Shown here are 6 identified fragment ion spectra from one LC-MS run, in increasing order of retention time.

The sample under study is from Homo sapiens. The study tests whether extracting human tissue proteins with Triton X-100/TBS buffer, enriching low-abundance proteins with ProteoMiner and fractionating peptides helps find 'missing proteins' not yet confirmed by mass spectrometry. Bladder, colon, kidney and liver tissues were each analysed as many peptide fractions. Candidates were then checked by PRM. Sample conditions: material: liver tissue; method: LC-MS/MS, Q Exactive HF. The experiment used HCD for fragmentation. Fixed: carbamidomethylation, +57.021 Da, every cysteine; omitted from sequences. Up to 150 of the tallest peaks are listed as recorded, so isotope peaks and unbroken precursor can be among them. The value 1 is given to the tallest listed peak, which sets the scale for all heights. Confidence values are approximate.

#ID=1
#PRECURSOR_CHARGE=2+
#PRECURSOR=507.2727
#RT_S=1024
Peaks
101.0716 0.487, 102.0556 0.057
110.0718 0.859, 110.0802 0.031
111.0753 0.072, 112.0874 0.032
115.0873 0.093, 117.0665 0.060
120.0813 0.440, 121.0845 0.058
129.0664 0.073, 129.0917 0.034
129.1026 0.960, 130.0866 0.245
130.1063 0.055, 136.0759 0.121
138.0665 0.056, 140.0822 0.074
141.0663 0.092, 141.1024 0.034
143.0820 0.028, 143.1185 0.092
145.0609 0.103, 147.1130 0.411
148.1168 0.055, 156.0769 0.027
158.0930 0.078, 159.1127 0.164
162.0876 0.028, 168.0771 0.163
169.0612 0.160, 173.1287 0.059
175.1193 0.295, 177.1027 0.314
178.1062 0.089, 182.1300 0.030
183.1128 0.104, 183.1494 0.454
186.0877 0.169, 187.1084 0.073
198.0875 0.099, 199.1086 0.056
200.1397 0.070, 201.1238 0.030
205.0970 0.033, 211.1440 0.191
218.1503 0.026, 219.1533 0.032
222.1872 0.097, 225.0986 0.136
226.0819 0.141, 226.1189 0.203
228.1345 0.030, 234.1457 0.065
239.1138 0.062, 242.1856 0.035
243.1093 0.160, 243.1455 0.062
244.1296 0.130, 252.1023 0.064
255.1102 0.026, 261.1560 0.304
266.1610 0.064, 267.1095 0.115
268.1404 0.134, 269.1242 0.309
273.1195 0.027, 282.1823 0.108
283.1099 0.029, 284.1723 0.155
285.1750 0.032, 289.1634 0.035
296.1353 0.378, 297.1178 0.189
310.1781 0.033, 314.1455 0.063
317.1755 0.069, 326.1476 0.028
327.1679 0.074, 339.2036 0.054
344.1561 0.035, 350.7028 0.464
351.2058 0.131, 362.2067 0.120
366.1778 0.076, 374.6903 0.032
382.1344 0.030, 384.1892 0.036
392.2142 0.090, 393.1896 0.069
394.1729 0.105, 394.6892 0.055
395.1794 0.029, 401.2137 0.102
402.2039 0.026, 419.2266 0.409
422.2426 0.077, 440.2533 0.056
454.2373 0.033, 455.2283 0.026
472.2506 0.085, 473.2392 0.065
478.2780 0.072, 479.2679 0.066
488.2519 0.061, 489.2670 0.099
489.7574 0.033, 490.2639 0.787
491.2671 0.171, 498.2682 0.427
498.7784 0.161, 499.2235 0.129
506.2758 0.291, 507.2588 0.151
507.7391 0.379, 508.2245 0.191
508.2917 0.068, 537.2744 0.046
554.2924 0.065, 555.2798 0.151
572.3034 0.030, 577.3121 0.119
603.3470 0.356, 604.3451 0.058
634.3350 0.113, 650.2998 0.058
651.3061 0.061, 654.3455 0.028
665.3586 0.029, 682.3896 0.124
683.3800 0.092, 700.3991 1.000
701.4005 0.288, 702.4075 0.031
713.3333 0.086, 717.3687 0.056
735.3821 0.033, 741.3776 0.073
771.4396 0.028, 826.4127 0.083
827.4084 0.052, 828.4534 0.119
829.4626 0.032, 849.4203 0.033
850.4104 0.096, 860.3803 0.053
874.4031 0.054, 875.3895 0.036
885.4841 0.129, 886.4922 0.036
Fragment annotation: a1 = 101.07; int(GA) = 129.07; y1-H2O = 129.10; y1-NH3 = 130.09; y1-H2O M+1 = 130.11; y1 = 147.11; y1 M+1 = 148.12; a2 = 158.09; b2-H2O = 168.08; b2-NH3 = 169.06; int(PL-CO) = 183.15; b2 = 186.09; int(PL) = 211.14; b3-H2O = 225.10; b3-NH3 = 226.08; int(GAP) = 226.12; b3 = 243.11; y2-H2O = 243.15; y2-NH3 = 244.13; int(GTN-H2O) = 255.11; y2 = 261.16; int(GTN) = 273.12; int(APL) = 282.18; b4-H2O = 296.14; b4-NH3 = 297.12; b4 = 314.15; int(GAPL) = 339.20; int(AGTN) = 344.16; y7 2+ = 350.70; y7 2+ M+1 = 351.21; y3 = 362.21; b5-H2O = 393.19; b5-NH3 = 394.17; b5-NH3 M+1 = 395.18; y4-H2O = 401.21; y4-NH3 = 402.20; y4 = 419.23; int(PLAGT) = 440.25; y5-H2O = 472.25; y5-NH3 = 473.24; y5 = 490.26; y5 M+1 = 491.27; prec-H2O 2+ = 498.27; int(PLAGTN) = 554.29; b7-H2O = 577.31; y6 = 603.35; y6 M+1 = 604.35; b8-H2O = 634.34; y7-H2O = 682.39; y7-NH3 = 683.38; y7 = 700.40; y7 M+1 = 701.40; y7 M+2 = 702.41; b9-H2O = 735.38; y8 = 771.44; y9 = 828.45; y9 M+1 = 829.46; b10-H2O = 849.42; b10-NH3 = 850.41; y10 = 885.48; y10 M+1 = 886.49
Top candidate: QGGAPLAGTNK [confident]
Modified residues: none
Molecular formula: C42H72N14O15
Calculated monoisotopic mass: 1012.5302 Da
Precursor mass error: +0.7 ppm
Protein: Fructose-bisphosphate aldolase B (ALDOB, P05062)
Observed mass: 1012.531 Da
Stretches of unproven order: none

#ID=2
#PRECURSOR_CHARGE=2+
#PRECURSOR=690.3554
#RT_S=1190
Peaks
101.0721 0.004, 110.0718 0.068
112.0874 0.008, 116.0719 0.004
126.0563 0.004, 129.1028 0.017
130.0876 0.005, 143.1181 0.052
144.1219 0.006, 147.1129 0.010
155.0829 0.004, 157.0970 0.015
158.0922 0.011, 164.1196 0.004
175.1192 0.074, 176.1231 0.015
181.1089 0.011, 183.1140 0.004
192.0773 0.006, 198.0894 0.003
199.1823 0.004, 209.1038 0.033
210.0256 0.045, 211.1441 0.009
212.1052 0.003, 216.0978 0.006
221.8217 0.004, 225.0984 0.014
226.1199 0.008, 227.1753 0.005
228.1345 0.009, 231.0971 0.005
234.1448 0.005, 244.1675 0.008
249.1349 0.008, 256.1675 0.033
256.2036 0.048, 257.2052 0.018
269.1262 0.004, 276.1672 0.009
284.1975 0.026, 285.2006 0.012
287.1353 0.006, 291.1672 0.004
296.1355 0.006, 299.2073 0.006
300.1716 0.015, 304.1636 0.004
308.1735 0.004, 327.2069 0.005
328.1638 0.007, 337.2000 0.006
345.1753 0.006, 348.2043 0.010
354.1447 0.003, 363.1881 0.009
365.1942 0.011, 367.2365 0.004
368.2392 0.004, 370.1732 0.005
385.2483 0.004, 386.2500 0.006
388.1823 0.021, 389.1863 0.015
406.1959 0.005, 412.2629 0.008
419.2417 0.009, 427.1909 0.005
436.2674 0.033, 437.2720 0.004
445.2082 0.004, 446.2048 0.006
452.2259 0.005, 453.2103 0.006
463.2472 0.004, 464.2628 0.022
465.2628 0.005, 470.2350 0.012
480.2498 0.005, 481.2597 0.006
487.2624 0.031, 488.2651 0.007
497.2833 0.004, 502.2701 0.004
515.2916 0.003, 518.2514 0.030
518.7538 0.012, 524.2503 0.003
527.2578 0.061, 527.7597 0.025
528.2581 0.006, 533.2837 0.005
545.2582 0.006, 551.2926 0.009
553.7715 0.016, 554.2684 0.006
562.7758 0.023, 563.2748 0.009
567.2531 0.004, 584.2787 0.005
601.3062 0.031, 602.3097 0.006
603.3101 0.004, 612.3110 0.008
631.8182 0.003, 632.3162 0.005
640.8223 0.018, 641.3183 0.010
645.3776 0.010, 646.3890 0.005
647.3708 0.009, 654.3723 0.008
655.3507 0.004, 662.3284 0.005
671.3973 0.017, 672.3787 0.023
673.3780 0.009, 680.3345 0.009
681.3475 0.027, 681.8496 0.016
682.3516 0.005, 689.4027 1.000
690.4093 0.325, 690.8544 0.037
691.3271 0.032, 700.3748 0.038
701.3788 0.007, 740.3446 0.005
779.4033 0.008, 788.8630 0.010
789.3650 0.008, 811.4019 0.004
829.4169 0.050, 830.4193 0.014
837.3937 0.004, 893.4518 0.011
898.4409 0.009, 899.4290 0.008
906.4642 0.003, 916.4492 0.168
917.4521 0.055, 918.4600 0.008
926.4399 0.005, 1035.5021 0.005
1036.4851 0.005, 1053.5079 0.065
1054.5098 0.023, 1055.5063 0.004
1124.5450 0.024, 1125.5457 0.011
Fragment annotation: imm H = 110.07; imm R-NH3 = 112.09; a2 = 129.10; b2 = 157.10; y1-NH3 = 158.09; y1 = 175.12; y1 M+1 = 176.12; int(AH-CO) = 181.11; int(NT-H2O) = 198.09; int(AH) = 209.10; int(NP) = 212.11; int(NT) = 216.10; int(HS) = 225.10; int(GVA) = 228.13; b3 = 256.17; y2 = 276.17; int(AHS) = 296.14; a4 = 299.21; int(VAH) = 308.17; b4 = 327.21; int(GVAH) = 365.19; int(NPNT) = 427.19; a5 = 436.27; a5 M+1 = 437.27; int(HSEV) = 453.21; b5 = 464.26; b5 M+1 = 465.26; y4-NH3 = 470.24; y4 = 487.26; y4 M+1 = 488.27; y9-H2O 2+ = 518.25; y9-H2O 2+ M+1 = 518.75; y9 2+ = 527.26; y9 2+ M+1 = 527.76; y9 2+ M+2 = 528.26; b6-H2O = 533.28; b6 = 551.29; y10-H2O 2+ = 553.77; y10-H2O 2+ M+1 = 554.27; y10 2+ = 562.78; y10 2+ M+1 = 563.27; y5-NH3 = 584.28; y5 = 601.31; y5 M+1 = 602.31; y5 M+2 = 603.31; y11 2+ = 612.31; y12-H2O 2+ = 631.82; y12-H2O 2+ M+1 = 632.32; y12 2+ = 640.82; y12 2+ M+1 = 641.32; b7-H2O = 662.33; b7 = 680.33; prec-H2O 2+ = 681.35; prec-H2O 2+ M+1 = 681.85; prec-H2O 2+ M+2 = 682.35; y6 = 700.37; y6 M+1 = 701.38; b8 = 779.40; y7-H2O = 811.40; y7 = 829.42; y7 M+1 = 830.42; b9 = 893.45; y8-H2O = 898.44; y8-NH3 = 899.43; y8 = 916.45; y8 M+1 = 917.45; y8 M+2 = 918.46; y9-H2O = 1035.50; y9-NH3 = 1036.49; y9 = 1053.51; y9 M+1 = 1054.51; y9 M+2 = 1055.51; y10 = 1124.55; y10 M+1 = 1125.55
Top candidate: VGVAHSEVNPNTR [confident]
Modified residues: none
Molecular formula: C57H94N20O20
Calculated monoisotopic mass: 1378.6953 Da
Precursor mass error: +0.7 ppm
Observed mass: 1378.696 Da
Stretches of unproven order: P10-N11

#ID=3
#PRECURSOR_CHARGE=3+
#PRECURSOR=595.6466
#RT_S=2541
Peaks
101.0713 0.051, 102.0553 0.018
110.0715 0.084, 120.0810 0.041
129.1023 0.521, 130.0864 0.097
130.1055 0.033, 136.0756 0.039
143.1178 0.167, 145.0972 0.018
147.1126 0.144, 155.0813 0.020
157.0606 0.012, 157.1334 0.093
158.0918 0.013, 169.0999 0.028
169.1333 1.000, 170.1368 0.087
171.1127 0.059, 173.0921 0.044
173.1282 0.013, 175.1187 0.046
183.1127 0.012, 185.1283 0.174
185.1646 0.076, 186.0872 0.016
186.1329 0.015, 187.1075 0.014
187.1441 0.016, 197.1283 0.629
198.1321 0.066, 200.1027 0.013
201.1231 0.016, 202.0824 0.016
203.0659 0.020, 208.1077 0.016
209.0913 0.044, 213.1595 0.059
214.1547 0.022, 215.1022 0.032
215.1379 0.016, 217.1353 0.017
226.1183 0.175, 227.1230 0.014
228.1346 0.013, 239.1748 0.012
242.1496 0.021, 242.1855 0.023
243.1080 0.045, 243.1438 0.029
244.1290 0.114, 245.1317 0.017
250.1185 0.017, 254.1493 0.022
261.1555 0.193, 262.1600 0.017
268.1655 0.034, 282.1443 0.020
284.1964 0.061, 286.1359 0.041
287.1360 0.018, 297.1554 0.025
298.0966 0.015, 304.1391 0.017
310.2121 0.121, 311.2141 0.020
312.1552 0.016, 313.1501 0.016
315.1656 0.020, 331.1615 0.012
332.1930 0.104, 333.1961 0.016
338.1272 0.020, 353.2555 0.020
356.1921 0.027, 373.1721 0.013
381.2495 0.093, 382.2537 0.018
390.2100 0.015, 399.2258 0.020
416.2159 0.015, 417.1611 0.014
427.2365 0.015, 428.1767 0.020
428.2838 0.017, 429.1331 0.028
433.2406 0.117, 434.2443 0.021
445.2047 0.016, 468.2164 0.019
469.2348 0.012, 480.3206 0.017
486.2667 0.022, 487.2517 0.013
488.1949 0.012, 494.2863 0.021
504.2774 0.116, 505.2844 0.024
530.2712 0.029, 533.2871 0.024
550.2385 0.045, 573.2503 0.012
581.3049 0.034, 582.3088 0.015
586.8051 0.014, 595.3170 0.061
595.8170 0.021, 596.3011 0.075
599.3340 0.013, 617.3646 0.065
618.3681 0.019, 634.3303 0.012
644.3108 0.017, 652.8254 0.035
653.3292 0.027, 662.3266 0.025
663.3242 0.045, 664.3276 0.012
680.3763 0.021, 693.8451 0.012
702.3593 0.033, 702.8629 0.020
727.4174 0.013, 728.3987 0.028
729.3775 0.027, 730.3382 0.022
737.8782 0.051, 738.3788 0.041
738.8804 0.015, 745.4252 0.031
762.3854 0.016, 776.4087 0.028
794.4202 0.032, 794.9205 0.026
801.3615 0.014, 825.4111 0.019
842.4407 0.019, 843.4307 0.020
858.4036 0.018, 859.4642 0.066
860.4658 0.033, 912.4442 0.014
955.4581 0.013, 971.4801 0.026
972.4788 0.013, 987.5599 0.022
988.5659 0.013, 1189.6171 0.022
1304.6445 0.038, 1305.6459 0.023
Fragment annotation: imm Q = 101.07; y1-H2O = 129.10; y1-NH3 = 130.09; y1-H2O M+1 = 130.11; int(AV-CO) = 143.12; int(AT-CO) = 145.10; y1 = 147.11; int(AT-H2O) = 155.08; int(IA-CO) = 157.13; int(AN-CO) = 158.09; a2 = 169.13; a2 M+1 = 170.14; int(AV) = 171.11; int(AT) = 173.09; int(IA) = 185.13; int(VI-CO) = 185.16; int(AN) = 186.09; int(IA) M+1 = 186.13; int(VD-CO) = 187.11; b2 = 197.13; b2 M+1 = 198.13; int(DS) = 203.07; int(VI) = 213.16; int(QL-CO) = 214.15; int(VD) = 215.10; int(QL) = 242.15; int(NQ) = 243.11; y2-H2O = 243.14; y2-NH3 = 244.13; y2-NH3 M+1 = 245.13; y2 = 261.16; y2 M+1 = 262.16; int(VIA) = 284.20; int(TAN) = 287.14; b3 = 310.21; b3 M+1 = 311.21; int(SDK-H2O) = 313.15; y3-NH3 = 315.17; int(SDK) = 331.16; y3 = 332.19; y3 M+1 = 333.20; a4 = 353.26; int(NQL) = 356.19; int(AVDS) = 373.17; b4 = 381.25; b4 M+1 = 382.25; int(IAVD) = 399.23; y4-NH3 = 416.22; int(VDSD) = 417.16; y4 = 433.24; y4 M+1 = 434.24; int(SDKN) = 445.20; b5 = 480.32; y5-H2O = 486.27; y5-NH3 = 487.25; y9 2+ = 494.29; y5 = 504.28; y5 M+1 = 505.28; y6 = 617.36; y6 M+1 = 618.37; y12-NH3 2+ = 644.31; y12 2+ = 652.83; y12 2+ M+1 = 653.33; y13-NH3 2+ = 693.85; y13 2+ = 702.36; y13 2+ M+1 = 702.86; y7-NH3 = 728.40; y14 2+ = 737.88; y14 2+ M+1 = 738.38; y14 2+ M+2 = 738.88; y7 = 745.43; y15 2+ = 794.42; y15 2+ M+1 = 794.92; y8-NH3 = 842.44; y8 = 859.46; y8 M+1 = 860.47; y9 = 987.56; y9 M+1 = 988.57; y11 = 1189.62; y12 = 1304.64; y12 M+1 = 1305.65
Top candidate: PVIAVDSDKNQLATANK as its M+1 isotope [fairly confident]
Modified residues: none
Molecular formula: C76H130N22O27
Calculated monoisotopic mass: 1782.9476 Da
Protein: Peroxisomal bifunctional enzyme (EHHADH, Q08426)
Observed mass: 1783.918 Da (M+1 peak)
Stretches of unproven order: P1-V2, S7-D8

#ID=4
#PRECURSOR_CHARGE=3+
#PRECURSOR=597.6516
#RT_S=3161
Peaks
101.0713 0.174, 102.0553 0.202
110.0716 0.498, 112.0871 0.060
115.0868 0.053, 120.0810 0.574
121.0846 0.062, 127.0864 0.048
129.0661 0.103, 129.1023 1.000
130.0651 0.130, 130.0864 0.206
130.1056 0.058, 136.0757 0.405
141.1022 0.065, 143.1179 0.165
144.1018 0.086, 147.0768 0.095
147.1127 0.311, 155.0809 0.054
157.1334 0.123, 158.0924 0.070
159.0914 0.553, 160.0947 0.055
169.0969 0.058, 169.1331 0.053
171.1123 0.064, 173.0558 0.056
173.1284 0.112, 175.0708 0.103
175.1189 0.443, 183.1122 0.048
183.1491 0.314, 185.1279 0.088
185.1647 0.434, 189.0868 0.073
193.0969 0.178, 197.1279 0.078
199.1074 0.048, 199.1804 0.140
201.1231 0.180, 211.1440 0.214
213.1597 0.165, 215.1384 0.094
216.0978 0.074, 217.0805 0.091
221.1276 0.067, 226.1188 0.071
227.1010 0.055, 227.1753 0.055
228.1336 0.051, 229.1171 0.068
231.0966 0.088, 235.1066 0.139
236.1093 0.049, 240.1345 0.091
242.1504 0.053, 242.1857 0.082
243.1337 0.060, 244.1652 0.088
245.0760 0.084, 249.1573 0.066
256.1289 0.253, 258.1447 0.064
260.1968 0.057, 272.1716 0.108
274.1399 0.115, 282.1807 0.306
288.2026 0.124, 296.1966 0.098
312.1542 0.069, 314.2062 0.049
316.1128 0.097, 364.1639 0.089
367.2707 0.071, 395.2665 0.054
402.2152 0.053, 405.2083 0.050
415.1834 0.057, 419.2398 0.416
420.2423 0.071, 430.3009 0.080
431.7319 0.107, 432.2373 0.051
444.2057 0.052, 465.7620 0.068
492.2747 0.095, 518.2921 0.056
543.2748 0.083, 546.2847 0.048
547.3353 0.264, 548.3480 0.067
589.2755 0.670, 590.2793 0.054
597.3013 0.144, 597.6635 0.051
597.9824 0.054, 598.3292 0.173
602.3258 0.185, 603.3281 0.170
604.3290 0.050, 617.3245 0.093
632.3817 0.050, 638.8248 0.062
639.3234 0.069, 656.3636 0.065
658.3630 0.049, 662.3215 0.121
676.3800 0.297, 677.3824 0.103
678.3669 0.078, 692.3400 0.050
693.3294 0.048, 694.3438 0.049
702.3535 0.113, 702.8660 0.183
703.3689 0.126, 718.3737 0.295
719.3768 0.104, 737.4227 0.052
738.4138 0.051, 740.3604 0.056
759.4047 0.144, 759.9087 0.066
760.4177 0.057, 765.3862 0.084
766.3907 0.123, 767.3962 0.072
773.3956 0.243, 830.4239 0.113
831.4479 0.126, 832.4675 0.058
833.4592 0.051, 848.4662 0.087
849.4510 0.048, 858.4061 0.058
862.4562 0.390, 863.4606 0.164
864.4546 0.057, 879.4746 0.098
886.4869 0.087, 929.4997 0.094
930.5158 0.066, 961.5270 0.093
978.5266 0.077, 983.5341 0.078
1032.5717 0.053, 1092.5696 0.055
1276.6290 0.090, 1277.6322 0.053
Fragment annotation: imm E = 102.06; imm R-NH3 = 112.09; imm F = 120.08; imm F M+1 = 121.08; a2 = 147.08; y1-NH3 = 158.09; imm W = 159.09; imm W M+1 = 160.09; b2 = 175.07; y1 = 175.12; b5-H2O 2+ = 249.16; b3-H2O = 256.13; b3 = 274.14; int(DEA) = 316.11; y3-NH3 = 402.22; int(DEAV) = 415.18; y3 = 419.24; y3 M+1 = 420.24; y6 2+ = 431.73; y6 2+ M+1 = 432.24; int(KDEA) = 444.21; y4 = 547.34; y10 2+ = 638.82; y10 2+ M+1 = 639.32; y5-H2O = 658.36; y5 = 676.38; y5 M+1 = 677.38; y11 2+ = 702.87; y11 2+ M+1 = 703.37; y12 2+ = 759.40; y12 2+ M+1 = 759.91; b8 = 830.42; y6 = 862.46; y6 M+1 = 863.46; b9 = 929.50; y7 = 961.53; y8 = 1032.57; y10 = 1276.63; y10 M+1 = 1277.63
Top candidate: SSVLKDEAVWEKPFR [confident]
Modified residues: none
Molecular formula: C82H127N21O24
Calculated monoisotopic mass: 1789.9363 Da
Precursor mass error: -1.8 ppm
Protein: Cytochrome P450 2D6 (CYP2D6, P10635)
Observed mass: 1789.933 Da
Stretches of unproven order: D6-E7, P13-F14

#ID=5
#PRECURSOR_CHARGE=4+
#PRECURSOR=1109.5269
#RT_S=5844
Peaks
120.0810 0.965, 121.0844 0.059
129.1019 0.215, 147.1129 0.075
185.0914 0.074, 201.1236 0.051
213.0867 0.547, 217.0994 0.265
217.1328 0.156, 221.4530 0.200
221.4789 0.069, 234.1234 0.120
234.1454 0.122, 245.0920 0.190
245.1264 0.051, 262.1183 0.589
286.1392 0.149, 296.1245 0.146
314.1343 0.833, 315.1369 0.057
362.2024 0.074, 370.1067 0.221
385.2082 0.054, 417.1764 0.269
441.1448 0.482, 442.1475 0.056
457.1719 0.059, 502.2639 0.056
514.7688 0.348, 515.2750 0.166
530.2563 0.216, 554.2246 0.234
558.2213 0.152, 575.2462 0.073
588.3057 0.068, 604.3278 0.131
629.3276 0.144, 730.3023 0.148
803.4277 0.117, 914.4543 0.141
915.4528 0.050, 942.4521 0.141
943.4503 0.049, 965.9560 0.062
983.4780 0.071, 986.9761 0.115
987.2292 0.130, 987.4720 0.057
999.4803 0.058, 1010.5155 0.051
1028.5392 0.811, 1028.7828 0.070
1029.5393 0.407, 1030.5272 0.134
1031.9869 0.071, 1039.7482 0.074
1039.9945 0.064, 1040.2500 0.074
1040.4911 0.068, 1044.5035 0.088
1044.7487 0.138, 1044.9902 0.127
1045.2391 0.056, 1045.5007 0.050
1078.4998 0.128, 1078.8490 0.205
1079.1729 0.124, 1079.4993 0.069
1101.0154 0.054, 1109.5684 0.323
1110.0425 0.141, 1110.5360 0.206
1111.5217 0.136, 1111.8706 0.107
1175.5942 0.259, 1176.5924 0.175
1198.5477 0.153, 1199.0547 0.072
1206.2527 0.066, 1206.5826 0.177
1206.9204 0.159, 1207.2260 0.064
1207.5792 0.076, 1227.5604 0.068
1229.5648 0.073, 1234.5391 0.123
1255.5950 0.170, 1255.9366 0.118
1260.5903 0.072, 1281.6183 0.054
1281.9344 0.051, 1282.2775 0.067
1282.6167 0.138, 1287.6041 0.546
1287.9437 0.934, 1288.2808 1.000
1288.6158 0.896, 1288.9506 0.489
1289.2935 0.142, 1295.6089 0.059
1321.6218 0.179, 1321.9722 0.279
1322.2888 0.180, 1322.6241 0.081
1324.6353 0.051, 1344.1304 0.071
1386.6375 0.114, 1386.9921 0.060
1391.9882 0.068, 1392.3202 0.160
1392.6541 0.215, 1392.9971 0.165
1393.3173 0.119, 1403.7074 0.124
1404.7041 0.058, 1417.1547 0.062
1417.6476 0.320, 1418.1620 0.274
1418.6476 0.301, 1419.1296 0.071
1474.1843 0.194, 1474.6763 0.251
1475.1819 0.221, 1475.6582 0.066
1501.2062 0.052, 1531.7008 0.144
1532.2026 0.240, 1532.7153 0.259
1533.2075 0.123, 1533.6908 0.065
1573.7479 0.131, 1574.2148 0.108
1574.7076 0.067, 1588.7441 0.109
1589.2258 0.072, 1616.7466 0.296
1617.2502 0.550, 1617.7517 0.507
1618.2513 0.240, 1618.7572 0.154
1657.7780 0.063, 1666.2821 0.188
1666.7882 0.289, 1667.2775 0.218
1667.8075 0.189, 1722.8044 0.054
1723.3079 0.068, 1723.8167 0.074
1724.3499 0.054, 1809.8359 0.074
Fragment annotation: imm F = 120.08; imm F M+1 = 121.08; y1-H2O = 129.10; y1 = 147.11; int(PD-CO) = 185.09; int(PD) = 213.09; int(PF-CO) = 217.13; a2 = 234.12; y2 = 234.15; b2-NH3 = 245.09; int(PF) = 245.13; b2 = 262.12; int(GDI) = 286.14; int(PDT-H2O) = 296.12; int(PDT) = 314.13; int(PDT) M+1 = 315.14; y3 = 362.20; int(GDIV) = 385.21; int(PFGD) = 417.18; b4-NH3 = 457.17; y9 2+ = 514.77; y9 2+ M+1 = 515.28; int(PFGDI) = 530.26; b5-NH3 = 558.22; b5 = 575.25; y10 2+ = 588.31; y5 = 604.33; y11-NH3 2+ = 629.33; y7 = 803.43; y8-NH3 = 914.45; y8-NH3 M+1 = 915.45; y9-H2O = 1010.52; y9 = 1028.54; y9 M+1 = 1029.54; y10 = 1175.59; y10 M+1 = 1176.59; y32 3+ = 1206.25; y32 3+ M+1 = 1206.58; y32 3+ M+2 = 1206.92; b12 = 1260.59; y34 3+ = 1287.60; y34 3+ M+1 = 1287.94; y34 3+ M+2 = 1288.28; y34 3+ M+3 = 1288.62; b24-NH3 2+ = 1321.62; y22 2+ = 1324.64; y37 3+ = 1391.99; y37 3+ M+1 = 1392.32; y37 3+ M+2 = 1392.65; y37 3+ M+3 = 1393.00; y12 = 1403.71; y12 M+1 = 1404.70; y24 2+ = 1417.65; y25 2+ = 1474.18; y25 2+ M+1 = 1474.68; y25 2+ M+2 = 1475.18; y26 2+ = 1531.70; y26 2+ M+1 = 1532.20; y26 2+ M+2 = 1532.72; y26 2+ M+3 = 1533.21; y28 2+ = 1616.75; y28 2+ M+1 = 1617.25; y28 2+ M+2 = 1617.75; y28 2+ M+3 = 1618.25; y29-NH3 2+ = 1657.78; y29 2+ = 1666.28; y29 2+ M+1 = 1666.79; y29 2+ M+2 = 1667.28; y30 2+ = 1722.80; y30 2+ M+1 = 1723.31; y30 2+ M+2 = 1723.82
Top candidate: FNPDTPFGDIVGLDLGEEAEKEEREEDEVFPQAQLEQSK [confident]
Modified residues: none
Molecular formula: C193H292N48O72
Calculated monoisotopic mass: 4434.0663 Da
Precursor mass error: +2.7 ppm
Protein: Tetratricopeptide repeat protein 36 (TTC36, A6NLP5)
Observed mass: 4434.078 Da
Stretches of unproven order: F1-N2, P3-T5, P6-F7, G8-D9, G16-E17, E18-D27, E28-V29, P31-Q32, A33-Q34, L35-E36

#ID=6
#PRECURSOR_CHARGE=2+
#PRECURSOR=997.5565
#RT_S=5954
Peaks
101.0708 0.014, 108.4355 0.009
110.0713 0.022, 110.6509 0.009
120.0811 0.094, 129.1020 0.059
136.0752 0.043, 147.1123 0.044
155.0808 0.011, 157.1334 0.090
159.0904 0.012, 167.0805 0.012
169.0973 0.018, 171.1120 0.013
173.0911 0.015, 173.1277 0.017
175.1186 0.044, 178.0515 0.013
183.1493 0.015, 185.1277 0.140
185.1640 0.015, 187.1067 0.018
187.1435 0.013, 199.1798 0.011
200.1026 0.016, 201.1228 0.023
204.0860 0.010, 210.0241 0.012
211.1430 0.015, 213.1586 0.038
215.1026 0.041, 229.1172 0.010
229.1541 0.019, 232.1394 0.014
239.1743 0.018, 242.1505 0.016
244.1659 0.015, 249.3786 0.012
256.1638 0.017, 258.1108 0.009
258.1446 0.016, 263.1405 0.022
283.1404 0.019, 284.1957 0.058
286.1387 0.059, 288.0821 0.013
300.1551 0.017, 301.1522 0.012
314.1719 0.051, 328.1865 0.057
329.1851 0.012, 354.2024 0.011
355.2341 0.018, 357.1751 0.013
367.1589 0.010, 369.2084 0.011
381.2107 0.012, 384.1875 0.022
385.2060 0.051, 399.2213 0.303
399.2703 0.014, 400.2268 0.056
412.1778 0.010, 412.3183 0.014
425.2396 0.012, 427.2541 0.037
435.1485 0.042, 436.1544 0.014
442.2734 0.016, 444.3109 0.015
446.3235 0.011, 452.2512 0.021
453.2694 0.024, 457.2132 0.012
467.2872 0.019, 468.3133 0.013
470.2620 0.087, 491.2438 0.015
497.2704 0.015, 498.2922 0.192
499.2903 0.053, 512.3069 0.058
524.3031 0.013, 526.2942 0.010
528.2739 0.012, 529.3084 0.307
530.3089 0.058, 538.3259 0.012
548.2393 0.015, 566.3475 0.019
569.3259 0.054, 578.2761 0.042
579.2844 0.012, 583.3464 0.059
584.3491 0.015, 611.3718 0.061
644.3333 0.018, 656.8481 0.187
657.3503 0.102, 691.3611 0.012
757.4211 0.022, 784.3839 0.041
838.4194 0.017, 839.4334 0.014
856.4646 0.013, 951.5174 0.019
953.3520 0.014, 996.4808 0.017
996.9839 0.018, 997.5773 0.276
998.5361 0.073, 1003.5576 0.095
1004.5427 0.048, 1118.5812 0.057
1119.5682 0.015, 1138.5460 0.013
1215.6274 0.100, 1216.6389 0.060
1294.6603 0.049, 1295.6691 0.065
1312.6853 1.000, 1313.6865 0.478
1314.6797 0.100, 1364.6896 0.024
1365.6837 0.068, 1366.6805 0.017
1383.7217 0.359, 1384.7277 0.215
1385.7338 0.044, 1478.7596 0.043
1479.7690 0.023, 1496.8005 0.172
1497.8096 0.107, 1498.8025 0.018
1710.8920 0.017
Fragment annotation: imm F = 120.08; a2 = 157.13; int(AP) = 169.10; int(IG) = 171.11; y1 = 175.12; int(PI-CO) = 183.15; b2 = 185.13; int(LV-CO) = 185.16; int(VD-CO) = 187.11; int(LD-CO) = 201.12; int(PI) = 211.14; int(LV) = 213.16; int(VD) = 215.10; int(LD) = 229.12; y2 = 232.14; b3 = 284.20; int(VDV) = 314.17; int(LVD) = 328.19; b4-H2O = 381.21; b4 = 399.22; b4 M+1 = 400.23; int(LVDV) = 427.25; y4 = 442.27; b5 = 498.29; y5 = 529.31; y5 M+1 = 530.31; b6 = 611.37; y6 = 644.33; y12 2+ = 656.85; y12 2+ M+1 = 657.35; y7 = 757.42; y9 = 1003.56; y10 = 1118.58; y11 = 1215.63; y11 M+1 = 1216.64; y12-H2O = 1294.66; y12-NH3 = 1295.67; y12 = 1312.69; y12 M+1 = 1313.69; y12 M+2 = 1314.68; y13 = 1383.72; y13 M+1 = 1384.73; y13 M+2 = 1385.73; y14 = 1496.80; y14 M+1 = 1497.81; y14 M+2 = 1498.80; y16 = 1710.89
Top candidate: ALVDVIAPPDFVLDSPIGR [confident]
Modified residues: none
Molecular formula: C92H148N22O27
Calculated monoisotopic mass: 1993.0884 Da
Precursor mass error: +5.0 ppm
Protein: Peroxisomal acyl-coenzyme A oxidase 3 (ACOX3, O15254)
Observed mass: 1993.098 Da
Stretches of unproven order: A1-L2, F11-V12, P16-I17